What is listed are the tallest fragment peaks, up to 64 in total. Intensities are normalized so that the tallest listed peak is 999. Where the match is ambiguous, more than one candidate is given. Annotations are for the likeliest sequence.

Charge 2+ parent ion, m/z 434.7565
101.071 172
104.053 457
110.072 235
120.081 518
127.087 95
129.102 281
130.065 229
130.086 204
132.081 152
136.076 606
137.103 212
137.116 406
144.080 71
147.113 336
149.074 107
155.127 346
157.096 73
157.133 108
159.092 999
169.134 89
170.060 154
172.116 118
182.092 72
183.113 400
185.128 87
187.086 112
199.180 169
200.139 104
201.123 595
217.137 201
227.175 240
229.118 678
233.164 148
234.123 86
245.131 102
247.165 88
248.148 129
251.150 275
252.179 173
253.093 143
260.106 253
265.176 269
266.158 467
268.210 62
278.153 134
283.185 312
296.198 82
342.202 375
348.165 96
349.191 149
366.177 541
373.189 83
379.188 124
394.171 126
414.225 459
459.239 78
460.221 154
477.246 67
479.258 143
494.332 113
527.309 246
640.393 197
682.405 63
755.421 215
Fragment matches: [(155.127, "y1"), (283.185, "y2"), (414.225, "y3"), (527.309, "y4"), (640.393, "y5"), (755.421, "y6"), (229.118, "b2"), (342.202, "b3"), (137.116, "y1-H2O"), (265.176, "y2-H2O"), (266.158, "y2-NH3"), (201.123, "a2"), (373.189, "int LMQ"), (101.071, "immonium Q"), (104.053, "immonium M")]
Peptide: LDLLMQK[Label:13C(6)15N(2)]
Certainty: 99%
Modified residues: a heavy SILAC label on K7; Error: +0.6 ppm; Intensity explained: 36%; Bonds covered: 6 of 6; Source protein: ATP-dependent RNA helicase DDX24 (DDX24, Q9GZR7); Taxon: Homo sapiens

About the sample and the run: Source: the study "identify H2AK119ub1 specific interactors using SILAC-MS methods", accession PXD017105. The sample was taken from Homo sapiens. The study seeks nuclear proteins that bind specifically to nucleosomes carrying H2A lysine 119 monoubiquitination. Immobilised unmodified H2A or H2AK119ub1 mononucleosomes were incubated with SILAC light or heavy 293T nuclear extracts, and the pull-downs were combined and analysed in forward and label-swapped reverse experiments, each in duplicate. The sample: strain: HEK293T; material: nuclear extract pull-down; extract: mononucleosome pull-down, in-gel digest; bait: H2AK119ub1 mononucleosome and unmodified H2A mononucleosome mixed. Peptides were produced with trypsin as the protease. The fragmentation method was HCD, and the measurements were made on Q Exactive.